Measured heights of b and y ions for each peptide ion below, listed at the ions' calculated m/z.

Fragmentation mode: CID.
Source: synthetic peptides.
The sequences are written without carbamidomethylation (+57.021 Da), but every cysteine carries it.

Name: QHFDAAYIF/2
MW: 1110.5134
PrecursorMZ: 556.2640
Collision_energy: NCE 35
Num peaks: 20
166.086 12 y1
264.614 1 b4^2
266.125 1 b2
279.170 11 y2
300.132 6 b5^2
413.193 1 b3
417.182 19 b7^2
442.234 11 y3
473.725 100 b8^2
492.235 5 y8^2
513.271 6 y4
528.220 66 b4
584.308 1 y5
599.257 1 b5
670.294 10 b6
699.335 2 y6
833.358 35 b7
846.403 2 y7
946.442 32 b8
983.462 1 y8

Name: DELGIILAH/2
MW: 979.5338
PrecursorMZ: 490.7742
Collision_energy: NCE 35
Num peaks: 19
156.077 7 y1
227.114 9 y2
227.145 9 y4^2
245.077 60 b2
312.197 1 y6^2
340.198 25 y3
358.161 36 b3
368.739 9 y7^2
415.182 23 b4
433.261 2 y8^2
453.282 95 y4
528.266 55 b5
566.366 19 y5
623.388 100 y6
641.350 17 b6
736.472 67 y7
754.435 10 b7
825.472 4 b8
865.514 1 y8

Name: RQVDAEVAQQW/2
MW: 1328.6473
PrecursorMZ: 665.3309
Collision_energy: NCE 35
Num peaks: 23
205.097 9 y1
285.167 2 b2
333.156 32 y2
350.175 1 b6^2
384.235 7 b3
399.709 7 b7^2
435.227 29 b8^2
461.214 21 y3
499.257 34 b9^2
499.262 34 b4
532.251 35 y4
563.286 98 b10^2
570.299 10 b5
631.320 21 y5
699.342 40 b6
760.362 6 y6
798.410 100 b7
831.400 5 y7
869.448 61 b8
946.427 4 y8
997.506 74 b9
1045.495 1 y9
1125.565 24 b10